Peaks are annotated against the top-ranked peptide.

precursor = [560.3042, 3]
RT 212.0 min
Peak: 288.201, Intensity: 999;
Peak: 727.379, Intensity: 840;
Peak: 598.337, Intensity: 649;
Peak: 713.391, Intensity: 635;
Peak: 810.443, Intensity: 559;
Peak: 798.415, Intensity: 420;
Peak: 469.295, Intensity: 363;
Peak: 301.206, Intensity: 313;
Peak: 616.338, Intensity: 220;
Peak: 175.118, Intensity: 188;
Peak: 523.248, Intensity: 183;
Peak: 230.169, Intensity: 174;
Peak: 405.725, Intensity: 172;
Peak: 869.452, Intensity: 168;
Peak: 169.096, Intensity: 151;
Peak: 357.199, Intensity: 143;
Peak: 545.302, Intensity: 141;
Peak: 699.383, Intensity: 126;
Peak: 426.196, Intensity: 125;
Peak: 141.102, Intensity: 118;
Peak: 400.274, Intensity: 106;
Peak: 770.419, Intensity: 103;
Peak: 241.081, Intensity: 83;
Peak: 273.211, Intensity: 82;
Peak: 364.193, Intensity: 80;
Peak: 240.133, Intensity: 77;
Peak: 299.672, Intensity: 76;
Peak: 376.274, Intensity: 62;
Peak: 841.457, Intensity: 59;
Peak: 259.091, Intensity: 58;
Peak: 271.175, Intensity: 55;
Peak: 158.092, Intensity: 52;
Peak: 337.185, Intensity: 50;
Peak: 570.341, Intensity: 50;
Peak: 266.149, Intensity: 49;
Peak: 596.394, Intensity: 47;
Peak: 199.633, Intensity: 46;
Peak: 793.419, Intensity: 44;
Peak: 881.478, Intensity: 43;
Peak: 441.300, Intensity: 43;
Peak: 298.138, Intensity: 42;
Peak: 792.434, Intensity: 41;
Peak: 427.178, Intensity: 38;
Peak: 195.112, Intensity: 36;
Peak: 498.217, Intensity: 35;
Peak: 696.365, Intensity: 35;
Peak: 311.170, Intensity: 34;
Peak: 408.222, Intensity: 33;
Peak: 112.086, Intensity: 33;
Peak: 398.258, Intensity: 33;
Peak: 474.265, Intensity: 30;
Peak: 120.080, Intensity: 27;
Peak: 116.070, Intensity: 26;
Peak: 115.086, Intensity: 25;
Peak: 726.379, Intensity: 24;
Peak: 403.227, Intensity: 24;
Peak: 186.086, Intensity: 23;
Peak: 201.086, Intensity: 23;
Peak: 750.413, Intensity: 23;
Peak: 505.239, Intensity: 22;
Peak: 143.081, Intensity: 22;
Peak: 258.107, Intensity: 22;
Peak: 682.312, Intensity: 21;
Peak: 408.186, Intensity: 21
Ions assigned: y_1 +R = 175.118, y_2 +L = 288.201, y_3 +D = 403.227, y_4 +A = 474.265, y_5 +A = 545.302, y_6 +A = 616.338, y_7 +P = 713.391, y_7 2+ = 357.199, y_8 +P = 810.443, y_8 2+ = 405.725, y_9 +A = 881.478, b_1 +[+229.1629]-A = 301.206, b_2 +P = 398.258, b_3 +A = 469.295, b_4 +E = 598.337, b_5 +E = 727.379, b_6 +A = 798.415, b_7 +A = 869.452, y_1-NH3 = 158.092, y_2-NH3 = 271.175, y_7-NH3 = 696.365, y_8-H2O = 792.434, y_8-NH3 = 793.419, a_1 = 273.211, a_3 = 441.300, a_4 = 570.341, a_5 = 699.383, a_6 = 770.419, a_7 = 841.457, internal AA-CO = 115.086, internal PA-CO = 141.102, internal AA = 143.081, internal PA = 169.096, internal PP = 195.112, internal AE = 201.086, internal AAP = 240.133, internal EE-H2O = 241.081, internal AAD = 258.107, internal EE = 259.091, internal APP = 266.149, internal PAE = 298.138, internal PAAA = 311.170, internal AAPP = 337.185, internal PPAAA = 408.222, internal PAAAD = 426.196, internal PAEE = 427.178, internal PAEEA = 498.217, internal PPAAAD = 523.248, Imm-R-NH3 = 112.086, tag ion = 230.169
Possible peptides: {"[+229.1629]-APAEEAAPPAAADLR": 0.99}
Molecular formula: C70[13C]4H120N19[15N]O24
Precursor mass error: +1.1 ppm
Share of listed intensity explained: 93%
Bond coverage: 14 of 14
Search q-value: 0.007
From protein: Flagellar associated protein (CHLRE_14g614850v5, A0A2K3CXH6)
Location: 1284-1298
Organism: Chlamydomonas reinhardtii
Neutral mass: 1677.891 Da
Specificity: one end was not made by the enzyme

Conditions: This one is from Chlamydomonas reinhardtii. Sample details: method: TMT 6-plex, Q Exactive Plus. Protein digestion was performed with trypsin. Precursors were fragmented using HCD.